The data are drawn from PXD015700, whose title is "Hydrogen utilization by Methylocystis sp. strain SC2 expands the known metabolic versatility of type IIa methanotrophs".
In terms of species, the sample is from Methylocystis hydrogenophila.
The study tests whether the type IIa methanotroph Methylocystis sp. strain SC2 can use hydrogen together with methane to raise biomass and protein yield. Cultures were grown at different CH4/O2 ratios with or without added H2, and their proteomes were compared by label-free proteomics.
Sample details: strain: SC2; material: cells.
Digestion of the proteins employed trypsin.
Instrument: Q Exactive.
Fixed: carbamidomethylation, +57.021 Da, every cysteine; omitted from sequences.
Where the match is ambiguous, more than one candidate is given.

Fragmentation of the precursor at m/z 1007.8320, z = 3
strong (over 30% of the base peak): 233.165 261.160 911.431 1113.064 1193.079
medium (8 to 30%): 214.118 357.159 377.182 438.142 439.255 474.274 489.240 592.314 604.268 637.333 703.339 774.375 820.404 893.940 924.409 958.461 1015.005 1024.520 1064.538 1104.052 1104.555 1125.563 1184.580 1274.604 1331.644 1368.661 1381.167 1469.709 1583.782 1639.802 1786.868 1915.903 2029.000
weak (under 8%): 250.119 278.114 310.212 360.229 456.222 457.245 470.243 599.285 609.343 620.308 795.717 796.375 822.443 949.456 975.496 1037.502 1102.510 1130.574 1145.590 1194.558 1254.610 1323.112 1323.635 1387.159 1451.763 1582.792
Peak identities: 489.240 y(4); 604.268 y(5); 703.339 y(6); 774.375 y(7); 911.431 y(8); 456.222 y(8)^2; 1024.520 y(9); 1125.563 y(10); 1254.610 y(11); 1368.661 y(12); 1469.709 y(13); 1582.792 y(14); 1639.802 y(15); 820.404 y(15)^2; 1786.868 y(16); 893.940 y(16)^2; 1915.903 y(17); 958.461 y(17)^2; 2029.000 y(18); 1015.005 y(18)^2; 1064.538 y(19)^2; 1113.064 y(20)^2; 1193.079 y(21)^2; 1274.604 y(22)^2; 1381.167 y(24)^2; 261.160 b(2); 360.229 b(3); 474.274 b(4); 637.333 b(5); 1331.644 b(23)^2; 949.456 y(17)-H2O^2; 1104.052 y(20)-H2O^2; 1104.555 y(20)-NH3^2; 1184.580 y(21)-NH3^2; 457.245 b(4)-NH3; 620.308 b(5)-NH3; 233.165 a(2); 609.343 a(5); 214.118 int. VN; 250.119 int. NY-CO; 278.114 int. NY; 310.212 int. PVL; 357.159 int. CPV; 377.182 int. VNY; 438.142 int. NYC; 439.255 int. PVLE; 470.243 int. CPVL
Possible identities:
* FIVNYCPVLEFGLTNETIHAVDENAR	99%
Chemical formula: C135H205N35O42S; Error: +1.3 ppm; Matched intensity: 87%; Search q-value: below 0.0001; Neutral mass: 3020.474 Da